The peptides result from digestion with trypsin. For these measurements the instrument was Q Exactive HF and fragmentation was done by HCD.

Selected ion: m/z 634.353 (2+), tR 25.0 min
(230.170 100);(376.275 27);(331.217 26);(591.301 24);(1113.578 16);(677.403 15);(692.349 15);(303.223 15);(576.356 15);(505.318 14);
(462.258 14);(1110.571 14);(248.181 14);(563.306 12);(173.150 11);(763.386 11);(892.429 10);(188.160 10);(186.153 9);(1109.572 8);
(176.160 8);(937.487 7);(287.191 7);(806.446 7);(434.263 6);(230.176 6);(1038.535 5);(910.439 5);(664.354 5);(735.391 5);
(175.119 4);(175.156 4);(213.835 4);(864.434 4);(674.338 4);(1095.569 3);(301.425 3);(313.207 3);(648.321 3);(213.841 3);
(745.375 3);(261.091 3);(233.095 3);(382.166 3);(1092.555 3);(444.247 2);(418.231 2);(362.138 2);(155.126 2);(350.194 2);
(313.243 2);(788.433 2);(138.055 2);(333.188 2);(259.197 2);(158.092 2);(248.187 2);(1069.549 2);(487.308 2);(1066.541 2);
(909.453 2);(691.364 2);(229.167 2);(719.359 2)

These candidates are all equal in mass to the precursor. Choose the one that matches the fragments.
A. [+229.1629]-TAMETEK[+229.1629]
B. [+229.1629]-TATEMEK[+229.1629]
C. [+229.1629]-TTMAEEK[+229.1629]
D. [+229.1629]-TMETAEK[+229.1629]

Final answer: D, [+229.1629]-TMETAEK[+229.1629]. The b and y ions that match come to 6 for A, 6 for B, 7 for C and 12 for D.

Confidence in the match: 99%
Peaks accounted for: 230.170 is cleaved tag, 233.095 is int ME-CO, 261.091 is int ME, 303.223 is a1, 331.217 is b1, 362.138 is int MET, 376.275 is y1, 434.263 is a2, 444.247 is b2-H2O, 462.258 is b2, 487.308 is y2-H2O, 505.318 is y2, 563.306 is a3, 576.356 is y3, 591.301 is b3, 664.354 is a4, 674.338 is b4-H2O, 677.403 is y4, 692.349 is b4, 735.391 is a5, 745.375 is b5-H2O, 763.386 is b5, 788.433 is y5-H2O, 806.446 is y5, 864.434 is a6, 892.429 is b6, 937.487 is y6